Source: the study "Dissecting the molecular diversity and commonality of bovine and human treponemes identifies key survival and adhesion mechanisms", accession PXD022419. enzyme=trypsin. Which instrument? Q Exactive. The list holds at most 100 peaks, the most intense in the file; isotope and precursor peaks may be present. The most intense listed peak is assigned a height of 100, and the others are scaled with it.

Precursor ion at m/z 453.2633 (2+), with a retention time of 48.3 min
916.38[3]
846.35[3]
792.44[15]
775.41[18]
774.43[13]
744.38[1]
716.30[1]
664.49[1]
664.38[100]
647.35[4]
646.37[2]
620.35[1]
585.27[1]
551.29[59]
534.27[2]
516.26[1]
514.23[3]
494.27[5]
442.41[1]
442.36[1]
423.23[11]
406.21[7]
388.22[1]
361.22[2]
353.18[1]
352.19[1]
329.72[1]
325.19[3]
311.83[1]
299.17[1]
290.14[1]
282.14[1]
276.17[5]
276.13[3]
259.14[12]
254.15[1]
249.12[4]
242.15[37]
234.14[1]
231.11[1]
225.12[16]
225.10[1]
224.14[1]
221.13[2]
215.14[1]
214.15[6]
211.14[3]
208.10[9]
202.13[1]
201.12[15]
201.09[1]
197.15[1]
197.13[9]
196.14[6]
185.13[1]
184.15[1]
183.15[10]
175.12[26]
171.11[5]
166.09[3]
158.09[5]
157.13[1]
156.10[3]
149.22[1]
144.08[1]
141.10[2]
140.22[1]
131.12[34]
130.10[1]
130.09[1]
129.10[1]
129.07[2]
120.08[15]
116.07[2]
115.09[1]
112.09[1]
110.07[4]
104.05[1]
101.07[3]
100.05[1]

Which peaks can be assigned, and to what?
175.12 y1, 276.17 y2, 423.23 y3, 494.27 y4, 551.29 y5, 664.38 y6, 792.44 y7, 242.15 b2, 158.09 y1-NH3, 259.14 y2-NH3, 406.21 y3-NH3, 534.27 y5-NH3, 646.37 y6-H2O, 647.35 y6-NH3, 774.43 y7-H2O, 775.41 y7-NH3, 224.14 b2-H2O, 225.12 b2-NH3, 214.15 a2, 129.07 int(GA), 171.11 int(LG), 221.13 int(FT-CO), 231.11 int(FT-H2O), 249.12 int(FT), 276.13 int(GAF), 299.17 int(QLG), 101.07 imm(Q), 112.09 imm(R-NH3), 120.08 imm(F)

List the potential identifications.
IQLGAFTR
Reliability: 99%

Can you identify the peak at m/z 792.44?
You are looking at y7 at m/z 792.44, which corresponds to the last 7 residues (QLGAFTR), charge 1+.

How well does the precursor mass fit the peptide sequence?
Against the calculated m/z of 453.2638, the error is -1.1 ppm.

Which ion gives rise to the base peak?
Identity of m/z 664.38: y6 - the last 6 residues (LGAFTR), charge 1+.